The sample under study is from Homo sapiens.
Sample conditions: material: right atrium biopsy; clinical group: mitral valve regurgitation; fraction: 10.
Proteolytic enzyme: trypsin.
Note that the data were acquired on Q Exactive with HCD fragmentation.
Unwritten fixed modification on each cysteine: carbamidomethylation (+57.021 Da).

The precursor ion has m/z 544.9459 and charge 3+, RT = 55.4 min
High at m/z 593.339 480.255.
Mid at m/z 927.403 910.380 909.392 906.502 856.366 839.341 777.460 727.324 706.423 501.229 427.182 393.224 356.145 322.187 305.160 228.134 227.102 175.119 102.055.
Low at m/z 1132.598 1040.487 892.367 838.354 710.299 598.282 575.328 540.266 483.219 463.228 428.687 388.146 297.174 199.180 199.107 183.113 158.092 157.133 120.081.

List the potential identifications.
LNGTDPEEAILSAFR (prob. 99%)

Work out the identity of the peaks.
y(5) at 593.34, y(4) at 480.26, y(6) at 706.42, y(7) at 777.46, b(9) at 927.40, Imm-E at 102.06, y(3) at 393.22, b(8) at 856.37, b(5) at 501.23, y(1) at 175.12, b(7) at 727.32, y(8) at 906.50, int(PEE) at 356.15, b(9)-17 at 910.38, int(PEEA) at 427.18, int(PE) at 227.10, b(9)-18 at 909.39, y(2)-17 at 305.16, b(2) at 228.13, y(2) at 322.19, b(8)-17 at 839.34, b(5)-18 at 483.22, y(5)-18 at 575.33, b(8)-18 at 838.35, int(PEEAI) at 540.27, Imm-F at 120.08, b(10) at 1040.49, y(1)-17 at 158.09, b(7)-17 at 710.30, y(10) at 1132.60, y(4)-17 at 463.23, int(PE-28) at 199.11, b(6) at 598.28, y(5)^2+ at 297.17, int(NGTD) at 388.15

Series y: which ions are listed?
y1, y2, y3, y4, y5, y6, y7, y8 and y10.

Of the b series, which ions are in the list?
b2, b5, b6, b7, b8, b9 and b10.

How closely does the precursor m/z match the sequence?
The theoretical m/z is 544.9458, which gives an error of +0.2 ppm.